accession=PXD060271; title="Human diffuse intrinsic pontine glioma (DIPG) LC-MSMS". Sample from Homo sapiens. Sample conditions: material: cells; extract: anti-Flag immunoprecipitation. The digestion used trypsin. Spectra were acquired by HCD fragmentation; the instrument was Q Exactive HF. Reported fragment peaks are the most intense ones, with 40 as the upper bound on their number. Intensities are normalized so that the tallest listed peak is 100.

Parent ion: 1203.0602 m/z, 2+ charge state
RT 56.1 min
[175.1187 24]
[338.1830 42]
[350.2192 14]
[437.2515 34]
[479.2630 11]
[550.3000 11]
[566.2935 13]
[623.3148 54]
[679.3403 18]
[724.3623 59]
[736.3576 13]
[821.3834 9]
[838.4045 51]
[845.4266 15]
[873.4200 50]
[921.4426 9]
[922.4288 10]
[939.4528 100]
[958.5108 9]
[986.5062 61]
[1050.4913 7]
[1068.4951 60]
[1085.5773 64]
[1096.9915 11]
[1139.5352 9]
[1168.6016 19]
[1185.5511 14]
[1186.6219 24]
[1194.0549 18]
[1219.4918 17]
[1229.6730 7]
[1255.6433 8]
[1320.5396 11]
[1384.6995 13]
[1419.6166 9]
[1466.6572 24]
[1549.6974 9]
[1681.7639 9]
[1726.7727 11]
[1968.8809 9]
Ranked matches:
  VLHEAEGHIVTC[+47.9847]ETNTGEVYR (90%)
Formula: C100H157N29O38S | Calculated mass: 2404.0965 Da | Mass error: +3.9 ppm | Share of listed intensity explained: 95% | From protein: Small nuclear ribonucleoprotein Sm D3 (SNRPD3, P62318) | Residues: 9-29 | Precursor neutral mass: 2404.106 Da
Identified fragments: 175.12 y1, 338.18 y2, 350.22 b3, 437.25 y3, 479.26 b4, 550.30 b5, 566.29 y4, 623.31 y5, 679.34 b6, 724.36 y6, 736.36 b7, 821.38 y7-NH3, 838.40 y7, 845.43 a8, 873.42 b8, 921.44 y8-H2O, 922.43 y8-NH3, 939.45 y8, 958.51 a9, 986.51 b9, 1050.49 y9-H2O, 1068.50 y9, 1085.58 b10, 1096.99 y19^2, 1168.60 b11-H2O, 1186.62 b11, 1194.05 precursor-H2O^2, 1219.49 y10, 1320.54 y11, 1419.62 y12, 1466.66 b13, 1549.70 b14-H2O, 1681.76 b15, 1726.77 y15, 1968.88 b18